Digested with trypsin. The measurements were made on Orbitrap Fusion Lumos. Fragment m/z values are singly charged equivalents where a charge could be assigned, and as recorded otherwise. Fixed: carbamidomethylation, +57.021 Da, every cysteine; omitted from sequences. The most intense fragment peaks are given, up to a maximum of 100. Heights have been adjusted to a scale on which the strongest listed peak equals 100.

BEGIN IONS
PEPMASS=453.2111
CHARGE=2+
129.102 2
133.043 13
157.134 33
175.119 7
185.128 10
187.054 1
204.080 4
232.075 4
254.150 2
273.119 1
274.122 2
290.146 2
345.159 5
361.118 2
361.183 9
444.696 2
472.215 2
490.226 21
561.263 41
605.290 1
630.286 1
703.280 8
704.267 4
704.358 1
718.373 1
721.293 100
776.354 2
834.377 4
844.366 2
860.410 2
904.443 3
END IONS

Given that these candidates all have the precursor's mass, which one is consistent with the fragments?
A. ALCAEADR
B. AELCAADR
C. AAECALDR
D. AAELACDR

The answer is ALCAEADR, option A.

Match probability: 0.99
Ions assigned:
721.293,y6
561.263,y5
157.134,a2
490.226,y4
133.043,imm(C(cam))
185.128,b2
361.183,y3
703.280,y6-18
175.119,y1
345.159,b3
204.080,CA-28 internal
704.267,y6-17
834.377,y7
232.075,CA internal
361.118,CAE internal
444.696,p-17(2+)
472.215,y4-18
290.146,y2
274.122,LC internal
273.119,y2-17